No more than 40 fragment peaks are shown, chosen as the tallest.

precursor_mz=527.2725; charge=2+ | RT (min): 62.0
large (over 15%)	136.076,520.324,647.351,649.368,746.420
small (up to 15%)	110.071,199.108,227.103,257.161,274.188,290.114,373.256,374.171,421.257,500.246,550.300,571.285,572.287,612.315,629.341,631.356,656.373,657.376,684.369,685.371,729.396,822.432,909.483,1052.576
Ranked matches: {"GSYPEFVRV": "high"}
Monoisotopic mass: 1052.5291 Da | Error: +1.3 ppm | Backbone bonds with an ion: 6 of 8 | Protein's organism: Homo sapiens | Residues whose order the peaks leave open: G1-S2, R8-V9
Fragment matches: y2 274.188, y3 373.256, y4 520.324, y5 649.368, y6 746.420, y7 909.483, y2-17 257.161, y5-18 631.356, y6-17 729.396, b3-18 290.114, PE-28 internal 199.108, PE internal 227.103, PEF internal 374.171, PEFVR internal 629.341, immonium Y 136.076

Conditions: Taxonomy: Homo sapiens. Recorded for this sample: run type: fraction series; strain: SK-N-MC expressing HLA-A*02:01; material: cells; health: Ewing sarcoma; treatment: untreated; extract: HLA class I peptides (bb7.2 immunoprecipitation); fraction: 1. Prep note: protease digestion skipped. Instrument used: Orbitrap Fusion.